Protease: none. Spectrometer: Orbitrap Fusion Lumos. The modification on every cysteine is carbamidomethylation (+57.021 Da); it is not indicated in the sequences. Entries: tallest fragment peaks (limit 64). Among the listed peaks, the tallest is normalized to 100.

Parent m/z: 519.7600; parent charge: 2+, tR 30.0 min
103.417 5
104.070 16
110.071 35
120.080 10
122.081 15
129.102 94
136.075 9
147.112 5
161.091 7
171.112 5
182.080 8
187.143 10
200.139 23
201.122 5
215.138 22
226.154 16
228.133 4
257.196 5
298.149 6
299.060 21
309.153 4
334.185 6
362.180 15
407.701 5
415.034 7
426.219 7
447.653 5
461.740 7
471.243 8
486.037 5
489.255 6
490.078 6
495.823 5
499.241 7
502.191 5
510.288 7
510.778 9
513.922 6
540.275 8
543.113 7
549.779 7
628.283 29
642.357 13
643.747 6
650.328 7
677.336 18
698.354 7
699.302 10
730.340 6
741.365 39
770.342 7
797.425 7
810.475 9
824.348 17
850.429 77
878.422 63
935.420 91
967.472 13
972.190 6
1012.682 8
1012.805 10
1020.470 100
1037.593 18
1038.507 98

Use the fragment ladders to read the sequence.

The neutral mass calculated from the precursor m/z 519.7600 and charge 2+ is 1037.505 Da.

The y series is read from the C-terminus and starts from water plus a proton (19.018):
y2 161.091: +142.073 = a mass that would fit A + A
y3 298.149: +137.058 = H
y5 540.275: +242.126 = possibly E + L/I, or K + N
y6 677.336: +137.061 = H
The whole peptide (MH+) lies 361.18 above the last y ion, matching a stretch of undetermined residues

The b ladder begins at 1.007 (a proton) and is read from the N-terminus:
b? 362.180: +361.173 = a stretch of undetermined residues
b? 499.241: +137.061 = H
b? 628.283: +129.042 = E
b? 741.365: +113.082 = L/I
b? 878.422: +137.057 = H
Last b ion to MH+ minus water: 142.08 = a mass that would fit A + A

Partial sequence: <361.173>HELH<142.073>. Any L could be I.

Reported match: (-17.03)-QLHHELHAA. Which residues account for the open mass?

(-17.03)-QLH accounts for the 361.173 gap (calc. 361.175).
AA accounts for the 142.073 gap (calc. 142.074).
The whole peptide comes to 1037.504 Da, against 1037.505 measured.

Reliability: 99%
Marked peaks:
- 110.071: immonium H
- 161.091: y2
- 298.149: y3
- 334.185: a3
- 362.180: b3
- 407.701: y7(2+)
- 471.243: a4
- 499.241: b4
- 540.275: y5
- 628.283: b5
- 677.336: y6
- 741.365: b6
- 850.429: a7
- 878.422: b7
- 1038.507: precursor